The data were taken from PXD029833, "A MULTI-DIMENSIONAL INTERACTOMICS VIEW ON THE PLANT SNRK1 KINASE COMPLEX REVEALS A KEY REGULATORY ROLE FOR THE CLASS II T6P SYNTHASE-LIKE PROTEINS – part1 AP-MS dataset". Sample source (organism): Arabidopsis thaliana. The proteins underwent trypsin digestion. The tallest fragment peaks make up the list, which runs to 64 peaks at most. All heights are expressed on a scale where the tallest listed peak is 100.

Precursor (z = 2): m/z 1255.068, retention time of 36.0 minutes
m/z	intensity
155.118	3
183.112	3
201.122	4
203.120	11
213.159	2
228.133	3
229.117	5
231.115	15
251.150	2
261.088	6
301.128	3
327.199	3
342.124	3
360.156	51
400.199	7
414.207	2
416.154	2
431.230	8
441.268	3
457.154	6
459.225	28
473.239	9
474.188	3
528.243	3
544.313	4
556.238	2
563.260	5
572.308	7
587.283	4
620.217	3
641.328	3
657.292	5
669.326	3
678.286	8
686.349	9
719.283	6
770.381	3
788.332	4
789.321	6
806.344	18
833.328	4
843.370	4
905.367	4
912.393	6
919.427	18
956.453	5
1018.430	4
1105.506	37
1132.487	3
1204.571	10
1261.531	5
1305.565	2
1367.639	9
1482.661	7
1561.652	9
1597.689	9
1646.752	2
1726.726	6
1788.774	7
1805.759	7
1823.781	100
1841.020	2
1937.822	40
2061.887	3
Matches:
1. VMEVINPEDDYVWIQDYHLM	fairly confident, 90%
PTMs: none
Formula: C114H165N25O35S2
Share of listed intensity explained: 86%
Bonds covered: 16 of 19
Precursor neutral mass: 2508.121 Da
Specificity: one end was not made by the enzyme
Residues whose order the peaks leave open: V1-M2, H18-M20
Annotated peaks: y14+ = 1823.78, b3+ = 360.16, y15+ = 1937.82, y8+ = 1105.51, b4+ = 459.23, y6+ = 806.34, y7+ = 919.43, b2+ = 231.12, a2+ = 203.12, y9+ = 1204.57, internal MEVI = 473.24, b6+ = 686.35, y12+ = 1597.69, y10+ = 1367.64, a4+ = 431.23, y5+ = 678.29, y3+ = 400.20, b5+ = 572.31, y11+ = 1482.66, y14-H2O+ = 1805.76, y6-NH3+ = 789.32, internal ME = 261.09, internal PEDDYV = 719.28, y14++ = 912.39, internal PEDD = 457.15, y13+ = 1726.73, internal EV = 229.12, y4+ = 563.26, y6-H2O+ = 788.33, internal EV-CO = 201.12, a5+ = 544.31, internal PEDDY = 620.22, b6-NH3+ = 669.33, internal VIN = 327.20, internal YH = 301.13, internal IN = 228.13, internal PED = 342.12, internal YHL = 414.21, b11+ = 1305.57, internal DYH = 416.15, internal HL = 251.15, internal VI = 213.16